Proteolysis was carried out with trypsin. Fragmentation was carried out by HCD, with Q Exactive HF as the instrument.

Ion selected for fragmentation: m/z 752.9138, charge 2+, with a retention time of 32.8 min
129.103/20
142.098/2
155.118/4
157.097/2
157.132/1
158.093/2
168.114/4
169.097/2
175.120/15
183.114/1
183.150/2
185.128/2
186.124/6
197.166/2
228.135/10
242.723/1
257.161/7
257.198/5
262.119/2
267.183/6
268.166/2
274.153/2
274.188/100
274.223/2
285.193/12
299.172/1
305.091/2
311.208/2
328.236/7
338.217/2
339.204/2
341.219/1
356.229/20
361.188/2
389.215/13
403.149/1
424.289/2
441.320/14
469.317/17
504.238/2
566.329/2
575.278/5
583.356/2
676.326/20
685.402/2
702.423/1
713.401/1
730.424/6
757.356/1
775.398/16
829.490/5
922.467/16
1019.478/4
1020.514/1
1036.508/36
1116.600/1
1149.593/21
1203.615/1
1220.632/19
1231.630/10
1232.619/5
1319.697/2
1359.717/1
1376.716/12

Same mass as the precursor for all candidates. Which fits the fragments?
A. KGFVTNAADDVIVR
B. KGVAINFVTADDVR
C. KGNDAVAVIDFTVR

Final answer: B, KGVAINFVTADDVR. In terms of matched b and y ions, the counts are 7 for A, 22 for B and 6 for C.

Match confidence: near certain
Peaks accounted for:
internal GV-CO	129.103
internal GV	157.097
internal AI-CO	157.132
y1-NH3	158.093
b2-H2O	168.114
b2-NH3	169.097
y1	175.120
internal AI	185.128
b2	186.124
internal IN	228.135
y2-NH3	257.161
a3	257.198
internal NF	262.119
b3-H2O	267.183
b3-NH3	268.166
y2	274.188
b3	285.193
internal AIN	299.172
a4	328.236
b4-H2O	338.217
b4-NH3	339.204
internal GVAI	341.219
b4	356.229
internal NFV	361.188
y3	389.215
internal TADD	403.149
a5	441.320
b5	469.317
y4	504.238
b6-NH3	566.329
y5	575.278
b6	583.356
y6	676.326
b7-NH3	713.401
b7	730.424
y7	775.398
b8	829.490
y8	922.467
y9-NH3	1019.478
y9	1036.508
b11	1116.600
y10	1149.593
y11-NH3	1203.615
y11	1220.632
b12	1231.630
y12	1319.697
y13	1376.716